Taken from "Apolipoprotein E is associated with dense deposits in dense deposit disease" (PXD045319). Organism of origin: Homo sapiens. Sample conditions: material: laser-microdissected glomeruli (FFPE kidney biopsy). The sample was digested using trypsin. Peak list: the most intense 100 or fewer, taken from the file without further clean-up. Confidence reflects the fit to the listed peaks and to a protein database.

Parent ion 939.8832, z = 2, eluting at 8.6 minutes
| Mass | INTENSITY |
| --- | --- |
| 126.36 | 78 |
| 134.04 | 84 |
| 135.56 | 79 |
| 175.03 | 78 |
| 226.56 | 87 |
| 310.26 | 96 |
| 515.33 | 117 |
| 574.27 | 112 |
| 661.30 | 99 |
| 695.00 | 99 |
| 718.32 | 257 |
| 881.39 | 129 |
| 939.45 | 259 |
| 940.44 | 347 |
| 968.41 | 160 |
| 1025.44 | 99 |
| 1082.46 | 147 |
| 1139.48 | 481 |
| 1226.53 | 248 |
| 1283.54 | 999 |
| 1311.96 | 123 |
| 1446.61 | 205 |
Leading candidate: GSGGSSYGSGGGSYGSGGGGGGGR (90%)
PTMs: none | Calculated mass: 1877.7525 Da | Explained intensity: 67% | Cleavages seen: 11 of 23 | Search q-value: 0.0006 | Taxon: Homo sapiens | Neutral mass: 1877.752 Da | Termini: one end was not made by the enzyme | Order taken from the database: G1-S6, G17-R24
Ions assigned:
ion	m/z
y8	574.27
y9	661.30
y10	718.32
y11	881.39
y12	968.41
y13	1025.44
y14	1082.46
y15	1139.48
y16	1226.53
y17	1283.54
y18	1446.61